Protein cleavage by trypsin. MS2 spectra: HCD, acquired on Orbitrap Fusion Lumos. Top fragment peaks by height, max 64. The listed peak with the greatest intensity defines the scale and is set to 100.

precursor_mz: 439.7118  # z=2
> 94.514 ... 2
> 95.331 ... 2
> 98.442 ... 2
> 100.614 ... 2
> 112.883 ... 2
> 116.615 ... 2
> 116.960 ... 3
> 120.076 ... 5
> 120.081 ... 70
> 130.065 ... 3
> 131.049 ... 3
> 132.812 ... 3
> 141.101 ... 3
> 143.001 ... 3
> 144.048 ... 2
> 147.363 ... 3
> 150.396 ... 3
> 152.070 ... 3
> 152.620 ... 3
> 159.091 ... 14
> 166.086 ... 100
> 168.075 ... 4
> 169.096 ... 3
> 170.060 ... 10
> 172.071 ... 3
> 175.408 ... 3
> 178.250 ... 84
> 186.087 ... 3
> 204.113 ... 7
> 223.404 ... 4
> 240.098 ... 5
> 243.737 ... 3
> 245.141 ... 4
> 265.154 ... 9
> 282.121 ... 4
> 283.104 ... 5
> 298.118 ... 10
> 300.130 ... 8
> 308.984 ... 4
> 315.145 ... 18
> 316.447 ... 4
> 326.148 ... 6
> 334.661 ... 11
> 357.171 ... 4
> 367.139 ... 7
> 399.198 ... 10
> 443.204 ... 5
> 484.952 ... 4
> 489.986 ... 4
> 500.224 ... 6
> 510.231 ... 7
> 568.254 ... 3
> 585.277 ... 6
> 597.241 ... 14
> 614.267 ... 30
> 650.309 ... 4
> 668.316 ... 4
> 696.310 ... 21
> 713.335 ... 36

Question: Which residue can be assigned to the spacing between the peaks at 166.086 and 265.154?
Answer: The gap comes to 99.068. The residue that fits is valine (V), residue mass 99.068.

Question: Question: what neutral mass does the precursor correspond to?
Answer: 877.409 Da, where the mass equals 2 times (m/z − 1.00728).

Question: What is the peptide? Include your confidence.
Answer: WQQGNVF
How sure: 95%
Other contenders: none in contention

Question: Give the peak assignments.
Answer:
- imm F, 120.081
- imm W, 159.091
- y(1), 166.086
- internal GN, 172.071
- internal QG, 186.087
- y(2), 265.154
- b(2)-17, 298.118
- internal QGN, 300.130
- b(2), 315.145
- internal QGNV, 399.198
- b(3), 443.204
- b(4), 500.224
- b(5)-17, 597.241
- b(5), 614.267
- b(6)-17, 696.310
- b(6), 713.335